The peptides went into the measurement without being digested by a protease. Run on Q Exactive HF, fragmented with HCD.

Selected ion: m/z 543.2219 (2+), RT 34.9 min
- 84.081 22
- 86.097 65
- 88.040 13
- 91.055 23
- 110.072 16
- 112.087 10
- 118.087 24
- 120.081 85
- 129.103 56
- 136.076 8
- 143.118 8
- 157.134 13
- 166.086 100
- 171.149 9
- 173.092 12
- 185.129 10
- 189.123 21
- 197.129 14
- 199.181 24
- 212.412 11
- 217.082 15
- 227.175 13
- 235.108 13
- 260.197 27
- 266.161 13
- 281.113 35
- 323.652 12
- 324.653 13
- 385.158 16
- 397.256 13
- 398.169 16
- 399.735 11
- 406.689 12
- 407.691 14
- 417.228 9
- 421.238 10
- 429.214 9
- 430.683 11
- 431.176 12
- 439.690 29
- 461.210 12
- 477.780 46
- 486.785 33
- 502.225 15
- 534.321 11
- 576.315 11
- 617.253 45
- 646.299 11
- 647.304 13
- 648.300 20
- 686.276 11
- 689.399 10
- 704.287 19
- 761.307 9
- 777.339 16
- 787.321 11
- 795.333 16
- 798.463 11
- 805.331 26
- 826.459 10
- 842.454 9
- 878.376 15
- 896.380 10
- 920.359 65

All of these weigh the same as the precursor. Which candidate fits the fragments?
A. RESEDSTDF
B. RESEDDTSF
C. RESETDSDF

Answer: A

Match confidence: secure, 99%
Interpreted peaks: Imm-D 88.040; Imm-R-NH3 112.087; Imm-F 120.081; y1 166.086; y2 281.113; b4 502.225; b5 617.253; b6-H2O 686.276; b6 704.287; a7 777.339; b7-H2O 787.321; b7 805.331; b8 920.359